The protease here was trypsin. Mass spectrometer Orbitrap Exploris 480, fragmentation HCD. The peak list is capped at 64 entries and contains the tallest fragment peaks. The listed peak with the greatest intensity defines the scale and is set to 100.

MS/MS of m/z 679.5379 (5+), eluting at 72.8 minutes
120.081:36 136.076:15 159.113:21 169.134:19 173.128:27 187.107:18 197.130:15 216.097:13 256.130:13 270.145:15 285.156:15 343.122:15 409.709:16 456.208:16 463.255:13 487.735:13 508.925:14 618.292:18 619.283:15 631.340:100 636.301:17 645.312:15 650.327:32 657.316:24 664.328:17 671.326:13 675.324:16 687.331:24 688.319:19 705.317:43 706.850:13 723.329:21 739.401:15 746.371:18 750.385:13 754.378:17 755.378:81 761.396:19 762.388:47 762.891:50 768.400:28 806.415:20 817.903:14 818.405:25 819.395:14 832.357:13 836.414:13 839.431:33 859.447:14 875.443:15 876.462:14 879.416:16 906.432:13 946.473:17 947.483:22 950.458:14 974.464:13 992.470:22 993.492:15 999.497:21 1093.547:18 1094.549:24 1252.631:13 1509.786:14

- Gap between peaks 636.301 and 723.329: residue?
  The residue mass of serine (S) is 87.032, which matches the gap of 87.028.

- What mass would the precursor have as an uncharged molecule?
  Mass (neutral) 3392.653 Da, computed as (m/z − 1.00728) × 5.

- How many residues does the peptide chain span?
  The peptide is 33 residues long.

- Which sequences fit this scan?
  QSSGLYSLSSVVSVTSSSQPVTC[+57.0215]NVAHPATNTK [0.99]

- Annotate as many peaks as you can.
  631.340  y6
755.378  y14(2+)
762.388  y22(3+)
705.317  b7-18
839.431  y8
768.400  y7
818.405  b8-18
657.316  y12(2+)
992.470  b10-18
159.113  int SV-28
723.329  b7
169.134  int PV-28
618.292  b6-18
1093.547  y21(2+)
746.371  y14-18(2+)
187.107  int SV
636.301  b6
456.208  b5-17
619.283  b6-17
343.122  b4-17
270.145  int PAT
136.076  immonium Y
197.130  int PV
819.395  y15(2+)
463.255  y4
974.464  y28(3+)
706.850  y13(2+)
216.097  b2
906.432  y17(2+)
750.385  y7-18
836.414  b8
Apparently also in the isolation window: LGNTQGVISAFSTIM[+15.9949]SVHR, charge 3, m/z 678.69; its peaks: b3 285.156, y5 645.312, y7 859.447, y8 946.473